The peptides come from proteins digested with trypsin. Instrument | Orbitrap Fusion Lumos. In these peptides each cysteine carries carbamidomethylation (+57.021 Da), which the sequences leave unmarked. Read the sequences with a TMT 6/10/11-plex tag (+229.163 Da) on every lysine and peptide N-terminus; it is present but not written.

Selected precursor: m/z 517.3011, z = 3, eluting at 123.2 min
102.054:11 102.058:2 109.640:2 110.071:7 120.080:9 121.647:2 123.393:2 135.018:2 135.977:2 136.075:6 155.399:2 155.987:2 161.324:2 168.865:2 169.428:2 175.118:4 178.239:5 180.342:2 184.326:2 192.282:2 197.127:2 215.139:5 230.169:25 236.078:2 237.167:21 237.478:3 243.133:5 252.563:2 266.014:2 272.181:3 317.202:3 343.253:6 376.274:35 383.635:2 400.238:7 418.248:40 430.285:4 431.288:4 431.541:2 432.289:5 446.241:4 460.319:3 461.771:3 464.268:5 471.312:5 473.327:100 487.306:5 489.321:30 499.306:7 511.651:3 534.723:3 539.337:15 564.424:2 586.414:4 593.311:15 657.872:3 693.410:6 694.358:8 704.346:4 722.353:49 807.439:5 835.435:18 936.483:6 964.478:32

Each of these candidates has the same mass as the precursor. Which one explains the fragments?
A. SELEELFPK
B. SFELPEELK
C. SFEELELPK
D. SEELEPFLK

Result: C, SFEELELPK. The counts of b and y ions that match are 5 for A, 4 for B, 10 for C and 3 for D.

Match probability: 0.99
What each peak is: 376.274 (y(1)); 473.327 (y(2)); 237.167 (y(2)++); 586.414 (y(3)); 317.202 (b(1)); 464.268 (b(2)); 593.311 (b(3)); 722.353 (b(4)); 835.435 (b(5)); 964.478 (b(6)); 704.346 (b(4)-H2O); 694.358 (a(4)); 807.439 (a(5)); 936.483 (a(6)); 215.139 (int. EL-CO); 243.133 (int. EL); 102.054 (Imm-E); 120.080 (Imm-F); 230.169 (intact tag)